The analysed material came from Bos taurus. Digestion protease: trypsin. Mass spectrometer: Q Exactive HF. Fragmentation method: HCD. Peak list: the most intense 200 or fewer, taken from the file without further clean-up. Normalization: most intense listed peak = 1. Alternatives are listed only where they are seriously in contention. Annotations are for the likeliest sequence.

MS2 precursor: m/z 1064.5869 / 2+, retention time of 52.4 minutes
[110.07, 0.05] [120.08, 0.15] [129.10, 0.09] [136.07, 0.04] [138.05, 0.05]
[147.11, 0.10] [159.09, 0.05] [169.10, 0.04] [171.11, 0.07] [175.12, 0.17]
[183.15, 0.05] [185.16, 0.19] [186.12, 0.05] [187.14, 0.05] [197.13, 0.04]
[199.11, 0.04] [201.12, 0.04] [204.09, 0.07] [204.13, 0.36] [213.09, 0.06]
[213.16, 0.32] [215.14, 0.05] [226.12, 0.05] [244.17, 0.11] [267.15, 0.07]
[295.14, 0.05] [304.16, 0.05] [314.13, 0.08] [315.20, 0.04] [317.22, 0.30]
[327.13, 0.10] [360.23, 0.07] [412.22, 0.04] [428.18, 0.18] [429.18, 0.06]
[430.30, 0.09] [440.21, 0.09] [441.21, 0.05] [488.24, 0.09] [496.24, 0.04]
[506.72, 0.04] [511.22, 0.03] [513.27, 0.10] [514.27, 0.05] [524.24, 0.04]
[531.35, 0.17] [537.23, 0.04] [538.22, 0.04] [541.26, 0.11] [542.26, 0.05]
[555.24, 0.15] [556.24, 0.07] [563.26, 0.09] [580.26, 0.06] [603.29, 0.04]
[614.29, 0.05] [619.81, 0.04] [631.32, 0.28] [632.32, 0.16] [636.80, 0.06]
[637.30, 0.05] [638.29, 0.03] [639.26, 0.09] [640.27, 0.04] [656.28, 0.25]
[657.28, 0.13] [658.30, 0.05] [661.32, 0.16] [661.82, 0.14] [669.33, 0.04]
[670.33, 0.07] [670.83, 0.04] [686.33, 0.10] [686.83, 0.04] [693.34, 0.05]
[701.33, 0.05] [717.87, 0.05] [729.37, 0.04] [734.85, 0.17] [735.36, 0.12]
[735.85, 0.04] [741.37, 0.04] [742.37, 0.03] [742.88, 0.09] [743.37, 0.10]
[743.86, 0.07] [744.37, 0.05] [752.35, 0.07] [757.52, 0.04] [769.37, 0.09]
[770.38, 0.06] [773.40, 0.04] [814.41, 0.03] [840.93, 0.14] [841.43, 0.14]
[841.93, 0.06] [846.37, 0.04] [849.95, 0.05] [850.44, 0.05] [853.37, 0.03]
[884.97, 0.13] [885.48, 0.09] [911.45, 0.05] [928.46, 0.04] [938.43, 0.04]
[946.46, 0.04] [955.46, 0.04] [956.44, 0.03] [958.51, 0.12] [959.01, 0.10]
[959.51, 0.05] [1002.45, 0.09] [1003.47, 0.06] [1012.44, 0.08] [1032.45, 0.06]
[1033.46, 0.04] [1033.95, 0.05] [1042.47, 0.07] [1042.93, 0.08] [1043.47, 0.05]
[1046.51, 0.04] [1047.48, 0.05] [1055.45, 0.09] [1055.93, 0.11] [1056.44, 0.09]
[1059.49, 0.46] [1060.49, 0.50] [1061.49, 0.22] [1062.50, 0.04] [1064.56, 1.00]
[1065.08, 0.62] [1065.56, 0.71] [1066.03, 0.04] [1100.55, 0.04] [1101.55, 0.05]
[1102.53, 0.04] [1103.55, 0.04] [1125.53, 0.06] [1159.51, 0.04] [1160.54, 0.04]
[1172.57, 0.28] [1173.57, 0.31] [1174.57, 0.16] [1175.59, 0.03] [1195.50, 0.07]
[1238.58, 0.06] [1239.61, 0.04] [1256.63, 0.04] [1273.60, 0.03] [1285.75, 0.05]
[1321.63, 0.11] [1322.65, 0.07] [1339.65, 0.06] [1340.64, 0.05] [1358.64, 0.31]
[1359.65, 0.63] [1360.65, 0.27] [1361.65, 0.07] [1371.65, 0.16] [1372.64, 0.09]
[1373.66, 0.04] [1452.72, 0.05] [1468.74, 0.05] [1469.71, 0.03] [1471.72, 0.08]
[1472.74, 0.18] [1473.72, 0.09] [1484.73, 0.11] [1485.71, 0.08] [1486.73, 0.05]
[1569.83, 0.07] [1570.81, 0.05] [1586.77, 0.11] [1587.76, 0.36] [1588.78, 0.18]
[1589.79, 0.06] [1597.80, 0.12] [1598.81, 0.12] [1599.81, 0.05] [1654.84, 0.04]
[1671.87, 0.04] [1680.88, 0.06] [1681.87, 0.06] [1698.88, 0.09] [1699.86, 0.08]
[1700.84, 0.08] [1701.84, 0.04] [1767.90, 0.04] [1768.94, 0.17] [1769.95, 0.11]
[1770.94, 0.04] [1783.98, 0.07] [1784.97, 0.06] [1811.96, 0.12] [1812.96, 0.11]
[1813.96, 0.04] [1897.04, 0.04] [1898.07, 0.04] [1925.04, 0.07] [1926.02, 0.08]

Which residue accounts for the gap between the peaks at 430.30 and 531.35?
The gap comes to 101.05. The residue that fits is threonine (T), residue mass 101.05.

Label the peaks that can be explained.
147.11 -> y1, 204.13 -> y2, 317.22 -> y3, 430.30 -> y4, 531.35 -> y5, 757.52 -> y7, 1285.75 -> y11, 1671.87 -> y15, 1768.94 -> y16, 884.97 -> y16^2, 958.51 -> y17^2, 213.16 -> b2, 360.23 -> b3, 1256.63 -> b11, 1371.65 -> b12, 686.33 -> b12^2, 1484.73 -> b13, 742.88 -> b13^2, 1597.80 -> b14, 1698.88 -> b15, 849.95 -> b15^2, 1811.96 -> b16, 1925.04 -> b17, 129.10 -> y1-H2O, 186.12 -> y2-H2O, 1654.84 -> y15-NH3, 1239.61 -> b11-NH3, 619.81 -> b11-H2O^2, 1680.88 -> b15-H2O, 840.93 -> b15-H2O^2, 185.16 -> a2, 1569.83 -> a14, 1897.04 -> a17, 120.08 -> imm F, 686.83 -> b12^2 13C, 743.37 -> b13^2 13C, 841.43 -> b15-H2O^2 13C, 841.93 -> b15-H2O^2 13C2, 850.44 -> b15^2 13C, 885.48 -> y16^2 13C, 959.01 -> y17^2 13C, 959.51 -> y17^2 13C2, 1372.64 -> b12 13C, 1373.66 -> b12 13C2, 1598.81 -> b14 13C, 1599.81 -> b14 13C2, 1681.87 -> b15-H2O 13C, 1769.95 -> y16 13C, 1770.94 -> y16 13C2, 1812.96 -> b16 13C, 1813.96 -> b16 13C2

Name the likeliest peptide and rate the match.
IVFPAAEDREQDLITIIGK
Certainty: 0.99
Probable second peptide in the scan: TPDNIDIWIGGNAEPMVER, charge 2, m/z 1064.01; its peaks: 175.12 -> y1, 199.11 -> b2, 304.16 -> y2, 314.13 -> b3, 428.18 -> b4, 541.26 -> b5, 631.32 -> y5, 656.28 -> b6, 769.37 -> b7, 1059.49 -> y10, 1172.57 -> y11